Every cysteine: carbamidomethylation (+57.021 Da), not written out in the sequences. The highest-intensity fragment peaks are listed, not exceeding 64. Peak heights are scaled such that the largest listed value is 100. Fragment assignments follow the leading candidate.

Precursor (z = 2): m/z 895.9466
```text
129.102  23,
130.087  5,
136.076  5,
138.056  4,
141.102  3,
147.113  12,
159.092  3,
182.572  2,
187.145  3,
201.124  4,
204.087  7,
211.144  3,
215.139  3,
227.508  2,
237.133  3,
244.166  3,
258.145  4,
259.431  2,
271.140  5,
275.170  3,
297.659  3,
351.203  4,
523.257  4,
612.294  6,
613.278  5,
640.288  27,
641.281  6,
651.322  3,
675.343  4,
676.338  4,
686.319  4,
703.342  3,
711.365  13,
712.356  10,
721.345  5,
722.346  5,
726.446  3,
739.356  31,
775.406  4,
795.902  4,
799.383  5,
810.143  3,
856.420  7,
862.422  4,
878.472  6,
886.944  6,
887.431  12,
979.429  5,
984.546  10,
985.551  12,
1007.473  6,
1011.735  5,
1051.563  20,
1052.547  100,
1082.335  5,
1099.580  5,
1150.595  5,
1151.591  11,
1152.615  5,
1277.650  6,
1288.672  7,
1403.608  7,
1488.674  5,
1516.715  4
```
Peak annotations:
147.113 → y1 +K
351.203 → y3 +GF
523.257 → y5 +GN[Deamidated]
686.319 → y6 +Y
856.420 → y8 +GL
1052.547 → y10 +PV
1151.591 → y11 +V
1288.672 → y12 +H
795.902 → y15 2+ +MNG
201.124 → b2 +VT
640.288 → b6
739.356 → b7 +V
129.102 → y1-H2O
130.087 → y1-NH3
721.345 → b7-H2O
612.294 → a6
711.365 → a7
886.944 → precursor-H2O 2+
887.431 → precursor-NH3 2+
237.133 → int. HV
136.076 → immonium Y
Best candidate: VTMNGHVPVGLYGN[Deamidated]GFK
ID confidence: secure
Monoisotopic mass: 1789.8821 Da | Precursor error: -1.9 ppm | Intensity explained: 57% | Backbone bonds with an ion: 9 of 16 | Species: Homo sapiens | Observed mass: 1789.879 Da | Order not fixed by the main ion series: V1-T2, M3-G5, P8-V9, G10-L11, G13-N14, G15-F16

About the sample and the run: This one is from Homo sapiens. Experimental condition: strain: U2OS; treatment: hydroxyurea; time: 24 h; extract: His10-SUMO-2 conjugate purification (denaturing). Cleavage enzyme: trypsin. Fragmentation was done with HCD.